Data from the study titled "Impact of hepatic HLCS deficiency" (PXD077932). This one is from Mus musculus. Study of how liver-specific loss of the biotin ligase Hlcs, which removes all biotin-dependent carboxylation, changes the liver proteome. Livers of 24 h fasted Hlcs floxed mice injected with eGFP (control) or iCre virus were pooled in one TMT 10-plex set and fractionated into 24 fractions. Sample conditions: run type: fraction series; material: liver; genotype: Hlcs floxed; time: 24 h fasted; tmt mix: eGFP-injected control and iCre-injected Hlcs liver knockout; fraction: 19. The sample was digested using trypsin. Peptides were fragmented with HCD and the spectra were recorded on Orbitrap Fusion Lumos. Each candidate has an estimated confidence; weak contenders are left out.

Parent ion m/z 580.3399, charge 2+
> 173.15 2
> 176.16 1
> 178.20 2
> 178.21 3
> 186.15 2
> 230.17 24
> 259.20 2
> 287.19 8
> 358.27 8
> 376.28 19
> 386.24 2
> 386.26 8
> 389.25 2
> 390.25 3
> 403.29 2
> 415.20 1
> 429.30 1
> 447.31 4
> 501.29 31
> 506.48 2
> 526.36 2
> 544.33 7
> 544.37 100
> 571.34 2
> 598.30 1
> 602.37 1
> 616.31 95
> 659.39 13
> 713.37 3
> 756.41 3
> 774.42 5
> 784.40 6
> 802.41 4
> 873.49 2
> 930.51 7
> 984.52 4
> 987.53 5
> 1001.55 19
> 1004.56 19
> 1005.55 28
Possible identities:
1. (+229.16)-GVDDPAK(+229.16) | confident, 99%
Molecular formula: C45[13C]8H88N10[15N]2O16; Precursor error: +0.2 ppm; Intensity explained: 75%; Protein: Carboxylesterase 1C (Ces1c, P23953); Position in protein: 393-399; Measured neutral mass: 1158.665 Da; Residues whose order the peaks leave open: none
Annotated peaks:
whole tag 230.17
a1+ 259.20
b1+ 287.19
a2+ 358.27
y1+ 376.28
b2+ 386.26
y2-H2O+ 429.30
y2+ 447.31
b3+ 501.29
y3-H2O+ 526.36
y3+ 544.37
precursor-H2O++ 571.34
b4-H2O+ 598.30
b4+ 616.31
y4+ 659.39
b5+ 713.37
y5-H2O+ 756.41
y5+ 774.42
b6+ 784.40
y6+ 873.49